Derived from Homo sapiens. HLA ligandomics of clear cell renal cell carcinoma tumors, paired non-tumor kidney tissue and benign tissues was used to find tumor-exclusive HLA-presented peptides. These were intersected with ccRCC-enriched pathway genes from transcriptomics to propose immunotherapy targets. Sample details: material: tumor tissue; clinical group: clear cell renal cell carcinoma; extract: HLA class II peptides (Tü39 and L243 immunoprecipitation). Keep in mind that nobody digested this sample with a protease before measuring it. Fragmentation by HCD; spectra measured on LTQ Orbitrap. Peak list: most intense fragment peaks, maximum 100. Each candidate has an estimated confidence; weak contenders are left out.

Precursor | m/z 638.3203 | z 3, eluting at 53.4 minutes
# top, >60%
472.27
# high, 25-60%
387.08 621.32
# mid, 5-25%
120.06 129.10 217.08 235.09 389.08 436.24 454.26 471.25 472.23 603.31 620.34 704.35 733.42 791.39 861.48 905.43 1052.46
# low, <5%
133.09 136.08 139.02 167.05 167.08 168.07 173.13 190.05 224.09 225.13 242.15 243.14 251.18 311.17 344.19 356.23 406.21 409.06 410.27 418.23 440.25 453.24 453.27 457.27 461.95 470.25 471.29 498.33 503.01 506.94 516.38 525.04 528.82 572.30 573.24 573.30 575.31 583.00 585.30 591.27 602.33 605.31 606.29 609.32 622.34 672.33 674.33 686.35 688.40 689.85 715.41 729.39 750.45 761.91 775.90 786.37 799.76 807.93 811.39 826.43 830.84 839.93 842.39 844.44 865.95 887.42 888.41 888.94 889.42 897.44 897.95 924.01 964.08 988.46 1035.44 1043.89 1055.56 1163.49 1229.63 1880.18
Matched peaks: y1+ +T (120.06) | y2+ +D (235.09) | y5+ +RAE (591.27) | y6+ +L (704.35) | y7+ +S (791.39) | y8+ +N (905.43) | y9+ +M(ox) (1052.46) | b2+ +KN (243.14) | b3+ +T (344.19) | b4+ +L (457.27) | b6+ +YL (733.42) | b7+ +Q (861.48) | b14++ (839.93) | b15++ +D (897.44) | y2-H2O+ (217.08) | y6-H2O+ (686.35) | y8-H2O+ (887.42) | y8-NH3+ (888.41) | y9-CH4SO+ (988.46) | y9-NH3+ (1035.44) | y10-NH3+ (1163.49) | b4-NH3+ (440.25) | b5-H2O+ (602.33) | b5-NH3+ (603.31) | b6-H2O+ (715.41) | b7-NH3+ (844.44) | Y immonium (136.08) | b15++ isotope (897.95)
Assignment: KNTLYLQM(ox)NSLRAEDT, probability 99%
Formula: C80H133N23O29S
Calculated mass: 1911.9360 Da
Intensity explained: 25%
Cleavages seen: 11 of 15
Observed mass: 1911.939 Da